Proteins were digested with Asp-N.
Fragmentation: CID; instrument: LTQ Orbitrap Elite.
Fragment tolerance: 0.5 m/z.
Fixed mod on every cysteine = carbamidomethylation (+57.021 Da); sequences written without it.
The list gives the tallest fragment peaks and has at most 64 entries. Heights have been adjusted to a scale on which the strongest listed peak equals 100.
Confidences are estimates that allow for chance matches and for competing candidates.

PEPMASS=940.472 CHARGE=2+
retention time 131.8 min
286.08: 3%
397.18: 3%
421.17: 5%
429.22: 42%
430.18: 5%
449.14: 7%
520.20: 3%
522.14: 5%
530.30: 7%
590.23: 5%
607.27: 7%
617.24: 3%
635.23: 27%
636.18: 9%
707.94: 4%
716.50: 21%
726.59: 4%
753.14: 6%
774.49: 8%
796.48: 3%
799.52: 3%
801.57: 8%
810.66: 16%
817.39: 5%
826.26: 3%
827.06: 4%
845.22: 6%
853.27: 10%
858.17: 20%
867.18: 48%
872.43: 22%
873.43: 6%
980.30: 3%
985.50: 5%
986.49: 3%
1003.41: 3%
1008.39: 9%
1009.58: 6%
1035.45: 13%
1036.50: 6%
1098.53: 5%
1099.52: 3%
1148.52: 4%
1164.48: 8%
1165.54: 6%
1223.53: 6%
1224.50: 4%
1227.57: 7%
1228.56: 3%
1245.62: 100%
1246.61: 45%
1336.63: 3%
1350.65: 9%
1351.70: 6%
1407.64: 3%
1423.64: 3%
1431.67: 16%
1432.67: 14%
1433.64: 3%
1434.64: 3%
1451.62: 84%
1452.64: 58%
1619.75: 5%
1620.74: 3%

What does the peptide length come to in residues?
A total of 15 residues.

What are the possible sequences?
* DIGYWPLYRWTPALE (0.99)

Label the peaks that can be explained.
286.08	b3
421.17	a4
429.22	y4
430.18	y4 iso1
449.14	b4
530.30	y5
607.27	a5
617.24	b5-H2O
635.23	b5
636.18	b5 iso1
716.50	y11++ or y6
801.57	b13-H2O++
810.66	b13++
845.22	b7
867.18	b14++
872.43	y7
873.43	y7 iso1
1008.39	b8
1009.58	b8 iso1
1035.45	y8
1036.50	y8 iso1
1148.52	y9
1164.48	b9
1165.54	b9 iso1
1227.57	y10-H2O
1245.62	y10
1246.61	y10 iso1
1350.65	b10
1351.70	b10 iso1
1423.64	a11
1431.67	y11
1432.67	y11 iso1
1451.62	b11
1452.64	b11 iso1
1619.75	b13
1620.74	b13 iso1